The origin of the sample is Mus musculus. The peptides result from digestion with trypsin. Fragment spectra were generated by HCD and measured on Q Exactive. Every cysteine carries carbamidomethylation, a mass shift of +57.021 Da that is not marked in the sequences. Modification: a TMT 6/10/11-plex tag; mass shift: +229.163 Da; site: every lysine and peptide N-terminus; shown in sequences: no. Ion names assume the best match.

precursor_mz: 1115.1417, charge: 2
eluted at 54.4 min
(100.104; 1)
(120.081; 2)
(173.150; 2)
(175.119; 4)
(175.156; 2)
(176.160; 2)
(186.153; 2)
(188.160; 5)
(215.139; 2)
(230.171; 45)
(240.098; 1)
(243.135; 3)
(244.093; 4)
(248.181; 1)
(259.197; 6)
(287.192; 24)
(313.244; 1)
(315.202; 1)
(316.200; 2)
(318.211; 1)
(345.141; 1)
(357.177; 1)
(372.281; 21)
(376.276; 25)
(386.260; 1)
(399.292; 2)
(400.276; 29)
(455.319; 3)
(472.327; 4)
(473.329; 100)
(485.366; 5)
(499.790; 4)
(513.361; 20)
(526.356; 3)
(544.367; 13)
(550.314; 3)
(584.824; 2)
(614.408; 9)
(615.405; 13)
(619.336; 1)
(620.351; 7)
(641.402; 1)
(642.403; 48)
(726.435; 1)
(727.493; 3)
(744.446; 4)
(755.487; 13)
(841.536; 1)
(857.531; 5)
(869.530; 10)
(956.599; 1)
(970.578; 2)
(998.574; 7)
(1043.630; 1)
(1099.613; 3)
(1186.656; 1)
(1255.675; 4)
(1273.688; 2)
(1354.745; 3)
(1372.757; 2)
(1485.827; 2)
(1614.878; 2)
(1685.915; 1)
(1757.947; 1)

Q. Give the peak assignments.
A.
  376.28 y1 +K
  473.33 y2 +P
  544.37 y3 +A
  615.41 y4 +A
  744.45 y5 +E
  857.53 y6 +L
  956.60 y7 +V
  1043.63 y8 +S
  287.19 b1 +G
  400.28 b2 +I
  513.36 b3 +L
  642.40 b4 +E
  755.49 b5 +I
  869.53 b6 +N
  998.57 b7 +E
  1099.61 b8 +T
  1186.66 b9 +S
  1273.69 b10 +S
  1372.76 b11 +V
  1485.83 b12 +L
  1614.88 b13 +E
  1685.92 b14 +A
  455.32 y2-H2O
  526.36 y3-H2O
  726.44 y5-H2O
  1255.68 b10-H2O
  1354.75 b11-H2O
  259.20 a1
  372.28 a2
  485.37 a3
  614.41 a4
  727.49 a5
  841.54 a6
  970.58 a7
  215.14 int LE-CO
  243.14 int LE
  244.09 int NE
  345.14 int NET
  357.18 int EIN
  230.17 tag ion

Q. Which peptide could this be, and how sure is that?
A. GILEINETSSVLEAAPK - 0.99

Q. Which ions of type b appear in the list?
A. b1, b2, b3, b4, b5, b6, b7, b8, b9, b10, b11, b12, b13 and b14.